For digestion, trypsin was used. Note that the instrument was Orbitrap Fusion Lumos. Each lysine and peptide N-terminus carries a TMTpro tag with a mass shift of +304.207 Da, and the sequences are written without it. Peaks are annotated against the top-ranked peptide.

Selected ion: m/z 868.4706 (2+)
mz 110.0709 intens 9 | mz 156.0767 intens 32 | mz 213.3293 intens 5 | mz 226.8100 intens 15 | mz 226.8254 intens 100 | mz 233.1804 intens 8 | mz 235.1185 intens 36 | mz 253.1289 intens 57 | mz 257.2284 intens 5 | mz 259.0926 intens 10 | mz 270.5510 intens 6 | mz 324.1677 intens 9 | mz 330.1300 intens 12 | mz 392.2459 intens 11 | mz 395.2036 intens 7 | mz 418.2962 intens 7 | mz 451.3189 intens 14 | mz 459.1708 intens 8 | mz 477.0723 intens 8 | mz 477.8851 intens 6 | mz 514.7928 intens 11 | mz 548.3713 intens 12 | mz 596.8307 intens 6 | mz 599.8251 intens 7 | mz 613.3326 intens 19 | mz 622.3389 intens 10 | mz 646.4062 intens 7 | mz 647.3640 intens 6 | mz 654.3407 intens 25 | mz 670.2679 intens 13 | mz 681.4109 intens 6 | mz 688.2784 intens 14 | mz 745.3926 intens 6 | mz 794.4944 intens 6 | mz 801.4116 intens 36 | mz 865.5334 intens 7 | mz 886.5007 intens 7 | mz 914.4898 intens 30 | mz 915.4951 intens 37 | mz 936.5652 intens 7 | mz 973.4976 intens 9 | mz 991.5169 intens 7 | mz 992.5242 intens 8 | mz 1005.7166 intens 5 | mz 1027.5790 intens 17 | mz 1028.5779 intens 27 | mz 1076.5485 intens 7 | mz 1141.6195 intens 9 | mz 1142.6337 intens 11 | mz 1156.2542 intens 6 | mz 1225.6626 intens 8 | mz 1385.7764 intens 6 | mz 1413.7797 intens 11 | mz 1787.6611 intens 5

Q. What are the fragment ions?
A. 156.08 [y1 +H] | 253.13 [y2 +P] | 324.17 [y3 +A] | 395.20 [y4 +A] | 392.25 [b1 +S] | 654.34 [b3 +FD] | 801.41 [b4 +F] | 914.49 [b5 +I] | 1027.58 [b6 +L] | 1141.62 [b7 +N] | 235.12 [y2-H2O] | 886.50 [a5] | 110.07 [imm. H]

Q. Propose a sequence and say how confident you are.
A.
#1 SFDFILNTVAAPH, probability 99%

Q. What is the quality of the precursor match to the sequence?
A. Calculated m/z: 868.4706; error: 0.0 ppm.